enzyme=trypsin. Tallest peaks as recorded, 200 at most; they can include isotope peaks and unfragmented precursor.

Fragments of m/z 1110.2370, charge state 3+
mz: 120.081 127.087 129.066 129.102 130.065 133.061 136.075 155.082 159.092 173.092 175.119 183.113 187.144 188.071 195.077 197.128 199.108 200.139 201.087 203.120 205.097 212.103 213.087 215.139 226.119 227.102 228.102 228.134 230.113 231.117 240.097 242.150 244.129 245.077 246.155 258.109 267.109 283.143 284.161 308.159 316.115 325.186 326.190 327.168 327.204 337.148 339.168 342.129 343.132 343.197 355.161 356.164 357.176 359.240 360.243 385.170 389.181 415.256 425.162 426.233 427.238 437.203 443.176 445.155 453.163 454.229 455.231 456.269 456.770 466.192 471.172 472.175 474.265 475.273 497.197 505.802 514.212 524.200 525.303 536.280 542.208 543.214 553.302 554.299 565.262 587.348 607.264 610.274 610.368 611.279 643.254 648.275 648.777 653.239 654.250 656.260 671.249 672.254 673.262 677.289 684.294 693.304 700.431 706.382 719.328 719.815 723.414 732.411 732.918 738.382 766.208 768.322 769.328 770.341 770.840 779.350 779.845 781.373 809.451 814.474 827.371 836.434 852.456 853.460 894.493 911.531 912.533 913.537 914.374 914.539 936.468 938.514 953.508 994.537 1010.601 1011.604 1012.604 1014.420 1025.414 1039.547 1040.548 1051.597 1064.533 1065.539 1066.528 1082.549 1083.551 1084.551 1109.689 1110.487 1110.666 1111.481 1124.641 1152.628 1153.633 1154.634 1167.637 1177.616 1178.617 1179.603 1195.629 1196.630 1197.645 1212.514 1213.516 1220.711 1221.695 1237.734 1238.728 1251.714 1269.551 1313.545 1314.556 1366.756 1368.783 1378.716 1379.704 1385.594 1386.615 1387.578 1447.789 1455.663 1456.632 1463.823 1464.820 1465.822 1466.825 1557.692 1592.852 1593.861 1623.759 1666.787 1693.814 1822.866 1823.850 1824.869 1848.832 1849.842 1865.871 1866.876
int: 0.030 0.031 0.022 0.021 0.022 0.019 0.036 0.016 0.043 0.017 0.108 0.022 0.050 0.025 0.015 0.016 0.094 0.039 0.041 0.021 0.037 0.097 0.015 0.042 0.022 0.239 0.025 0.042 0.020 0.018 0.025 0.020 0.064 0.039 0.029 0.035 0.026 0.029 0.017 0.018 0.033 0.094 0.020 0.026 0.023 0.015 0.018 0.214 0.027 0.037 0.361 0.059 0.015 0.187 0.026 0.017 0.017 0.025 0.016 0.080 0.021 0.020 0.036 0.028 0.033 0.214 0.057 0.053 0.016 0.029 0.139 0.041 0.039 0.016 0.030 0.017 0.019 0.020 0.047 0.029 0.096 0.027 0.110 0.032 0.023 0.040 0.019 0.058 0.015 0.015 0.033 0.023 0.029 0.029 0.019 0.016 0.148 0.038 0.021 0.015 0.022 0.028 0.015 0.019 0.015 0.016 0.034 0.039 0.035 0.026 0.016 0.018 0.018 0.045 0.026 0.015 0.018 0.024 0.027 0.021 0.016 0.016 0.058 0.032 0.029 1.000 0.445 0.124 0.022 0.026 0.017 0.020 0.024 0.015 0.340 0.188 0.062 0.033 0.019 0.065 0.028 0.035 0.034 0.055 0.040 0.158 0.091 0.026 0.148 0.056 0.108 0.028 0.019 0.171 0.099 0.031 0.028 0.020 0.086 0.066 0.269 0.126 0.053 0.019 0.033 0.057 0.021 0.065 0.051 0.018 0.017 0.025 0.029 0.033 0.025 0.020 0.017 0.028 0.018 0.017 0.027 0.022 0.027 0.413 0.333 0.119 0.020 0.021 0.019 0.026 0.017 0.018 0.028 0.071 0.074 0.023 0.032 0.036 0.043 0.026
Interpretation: STLLK[Carbamyl]HETEIPEDEAEPEQVVPNLLDLAR
P(correct): 80%
Also possible: [Carbamyl]-STLLKHETEIPEDEAEPEQVVPNLLDLAR (5%)
Protein's organism: Salpingoeca rosetta
Peak assignments under the best match: 911.531 = y8; 912.533 = y8 iso1; 1463.823 = y13; 355.161 = internal-PEQ; 1010.601 = y9; 1464.820 = y13 iso1; 1195.629 = b10; 227.102 = internal-PE; 342.129 = internal-PED; 454.229 = internal-PEQV; 1011.604 = y9 iso1; 359.240 = y3; 1082.549 = b9; 671.249 = internal-PEDEAE; 471.172 = internal-PEDE; 1196.630 = b10 iso1; 913.537 = y8 iso2; 1465.822 = y13 iso2; 175.119 = y1; 212.103 = internal-PN; 542.208 = internal-PEDEA; 199.108 = internal-PE-CO; 325.186 = internal-PNL; 1083.551 = b9 iso1; 1178.617 = b10-NH3; 1179.603 = y21-H2O(2+); 1237.734 = y11; 1012.604 = y9 iso2; 356.164 = internal-PEQ iso1; 852.456 = b7; 1220.711 = y11-NH3; 455.231 = internal-PEQV iso1; 456.269 = y8(2+); 1238.728 = y11 iso1; 187.144 = internal-TL-CO; 1865.871 = b16; 215.139 = internal-TL; 228.134 = internal-QV; 201.087 = internal-EA; 472.175 = internal-PEDE iso1; 587.348 = y5; 245.077 = internal-ED; 732.411 = y13(2+); 474.265 = y4; 200.139 = internal-QV-CO; 672.254 = internal-PEDEAE iso1; 1849.842 = b16-NH3 iso1; 732.918 = y13(2+) iso1; 258.109 = internal-EQ; 723.414 = b6; 1064.533 = b9-H2O; 316.115 = internal-DEA; 1366.756 = y12; 853.460 = b7 iso1; 1848.832 = b16-NH3; 497.197 = internal-HETE; 894.493 = y8-NH3; 246.155 = y2; 445.155 = internal-EDEA; 1167.637 = a10; 343.132 = internal-PED iso1; 543.214 = internal-PEDEA iso1; 914.539 = y8 iso3; 1084.551 = b9 iso2; 1593.861 = y14 iso1; 267.109 = internal-HE; 360.243 = y3 iso1; 1866.876 = b16 iso1; 415.256 = b4; 240.097 = internal-EQ-H2O; 953.508 = b8; 327.204 = internal-QVV; 673.262 = internal-PEDEAE iso2; 814.474 = y7; 326.190 = internal-PNL iso1; 1466.825 = y13 iso3; 230.113 = internal-EQ-CO; 1177.616 = b10-H2O; 706.382 = b6-NH3; 1592.852 = y14; 339.168 = internal-EQV-H2O; 936.468 = b8-NH3; 173.092 = internal-EA-CO; 284.161 = b3-H2O; 505.802 = y9(2+); 456.770 = y8(2+) iso1; 197.128 = internal-VP; 475.273 = y4 iso1; 610.368 = y11-H2O(2+); 337.148 = internal-PEQ-H2O; 357.176 = internal-EQV; 700.431 = y6